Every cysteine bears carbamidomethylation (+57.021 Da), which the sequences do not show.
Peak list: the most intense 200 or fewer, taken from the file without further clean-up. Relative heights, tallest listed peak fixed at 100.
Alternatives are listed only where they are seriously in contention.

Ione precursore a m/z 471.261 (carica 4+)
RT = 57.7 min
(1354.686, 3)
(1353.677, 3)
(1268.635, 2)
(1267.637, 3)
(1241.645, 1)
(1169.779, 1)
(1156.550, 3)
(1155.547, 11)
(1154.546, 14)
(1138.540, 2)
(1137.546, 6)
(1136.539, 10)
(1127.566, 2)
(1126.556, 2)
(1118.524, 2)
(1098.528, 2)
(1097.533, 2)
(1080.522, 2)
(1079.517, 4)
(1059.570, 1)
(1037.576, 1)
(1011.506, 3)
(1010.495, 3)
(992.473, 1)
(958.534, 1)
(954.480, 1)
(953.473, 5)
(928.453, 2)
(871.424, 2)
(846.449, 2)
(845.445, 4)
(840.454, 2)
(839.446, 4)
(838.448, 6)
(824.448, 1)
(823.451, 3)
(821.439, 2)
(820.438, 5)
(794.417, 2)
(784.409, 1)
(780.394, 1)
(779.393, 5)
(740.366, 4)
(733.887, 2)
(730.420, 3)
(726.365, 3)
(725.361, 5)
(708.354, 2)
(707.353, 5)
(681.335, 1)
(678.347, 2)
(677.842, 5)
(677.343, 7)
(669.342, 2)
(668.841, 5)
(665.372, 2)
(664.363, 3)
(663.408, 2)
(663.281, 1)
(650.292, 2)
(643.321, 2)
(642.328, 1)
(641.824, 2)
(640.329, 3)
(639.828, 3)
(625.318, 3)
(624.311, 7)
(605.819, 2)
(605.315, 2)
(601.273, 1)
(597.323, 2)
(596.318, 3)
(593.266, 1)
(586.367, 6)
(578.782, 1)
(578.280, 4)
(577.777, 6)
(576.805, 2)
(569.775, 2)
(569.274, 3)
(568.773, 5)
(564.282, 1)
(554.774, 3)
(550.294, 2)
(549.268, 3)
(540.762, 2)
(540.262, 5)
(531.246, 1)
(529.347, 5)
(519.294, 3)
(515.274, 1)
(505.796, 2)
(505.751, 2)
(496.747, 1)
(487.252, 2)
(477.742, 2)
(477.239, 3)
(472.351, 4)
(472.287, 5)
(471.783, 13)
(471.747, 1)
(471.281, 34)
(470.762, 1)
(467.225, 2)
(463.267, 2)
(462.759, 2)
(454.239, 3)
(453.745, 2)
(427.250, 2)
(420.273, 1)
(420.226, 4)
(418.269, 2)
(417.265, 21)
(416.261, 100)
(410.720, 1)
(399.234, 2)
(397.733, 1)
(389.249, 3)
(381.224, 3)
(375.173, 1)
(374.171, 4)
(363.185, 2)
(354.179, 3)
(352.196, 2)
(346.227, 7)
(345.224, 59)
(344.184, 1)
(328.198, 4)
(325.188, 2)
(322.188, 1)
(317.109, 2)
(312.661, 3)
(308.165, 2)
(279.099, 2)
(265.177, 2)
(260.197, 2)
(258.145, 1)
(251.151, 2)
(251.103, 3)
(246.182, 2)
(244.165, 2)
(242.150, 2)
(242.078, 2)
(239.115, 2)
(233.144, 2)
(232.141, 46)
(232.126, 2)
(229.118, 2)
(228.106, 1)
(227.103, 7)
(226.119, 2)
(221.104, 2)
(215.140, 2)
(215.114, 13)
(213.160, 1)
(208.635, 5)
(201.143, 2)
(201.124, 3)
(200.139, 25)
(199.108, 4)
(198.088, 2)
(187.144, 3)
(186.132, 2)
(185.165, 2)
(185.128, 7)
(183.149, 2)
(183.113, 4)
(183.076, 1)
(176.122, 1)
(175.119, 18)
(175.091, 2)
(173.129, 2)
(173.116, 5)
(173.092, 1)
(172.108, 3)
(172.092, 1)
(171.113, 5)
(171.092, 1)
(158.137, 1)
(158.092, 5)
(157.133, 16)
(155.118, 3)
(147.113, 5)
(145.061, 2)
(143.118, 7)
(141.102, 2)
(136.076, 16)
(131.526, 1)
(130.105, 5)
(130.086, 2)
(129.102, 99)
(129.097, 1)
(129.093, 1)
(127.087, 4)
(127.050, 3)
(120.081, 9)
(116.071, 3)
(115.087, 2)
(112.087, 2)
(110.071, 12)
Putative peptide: AKPEFLHTLN[Deamidated]GSGLAIGR (98%)
Modifications: deamidation on N10
Molecular formula: C84H136N24O25
Bond coverage: 12 of 17
Observed mass: 1881.015 Da
Order not shown by the fragments: A1-K2, P3-H7
Annotation:
Imm-H	110.071
Imm-R-NH3	112.087
Imm-F	120.081
GS-H2O internal	127.050
GL-CO internal	143.118
GS internal	145.061
LA-CO internal	157.133
y1-NH3	158.092
LA-CO internal iso1	158.137
GL internal	171.113
y3++	173.116
y1	175.119
y1 iso1	176.122
b2-NH3	183.113
LA internal	185.128
LA internal iso1	186.132
TL-CO internal	187.144
PE-CO internal	199.108
b2	200.139
LN[Deamidated]-CO internal	201.124
b2 iso1	201.143
y4++	208.635
y2-NH3	215.114
TL internal	215.140
HT-H2O internal	221.104
PE internal	227.103
PE internal iso1	228.106
LN[Deamidated] internal	229.118
y2	232.141
y2 iso1	233.144
HT internal	239.115
GLA internal	242.150
LH internal	251.151
SGL internal	258.145
y5++	265.177
N[Deamidated]GSG internal	317.109
y3-NH3	328.198
y3	345.224
y3 iso1	346.227
LHT internal	352.196
PEF internal	374.171
PEF internal iso1	375.173
y4-NH3	399.234
y4	416.261
y4 iso1	417.265
y4 iso2	418.269
b8-H2O++	453.745
b8-NH3++	454.239
HTLN[Deamidated] internal	467.225
PEFL internal	487.252
b9++	519.294
y5	529.347
b10++	576.805
y6	586.367
b11++	605.315
b11++ iso1	605.819
PEFLH internal	624.311
PEFLH internal iso1	625.318
b12-H2O++	639.828
b12-H2O++ iso1	640.329
b13++	677.343
b13++ iso1	677.842
b13++ iso2	678.347
PEFLHT internal	725.361
PEFLHT internal iso1	726.365
y8	730.420
b14++	733.887
y15-H2O++	784.409
b7	823.451
b7 iso1	824.448
y9	845.445
y9 iso1	846.449
y10	958.534
b9	1037.576
y11	1059.570
b13	1353.677
b13 iso1	1354.686

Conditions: Digestion of the proteins employed trypsin. Recorded with HCD fragmentation (instrument: Orbitrap Exploris 480).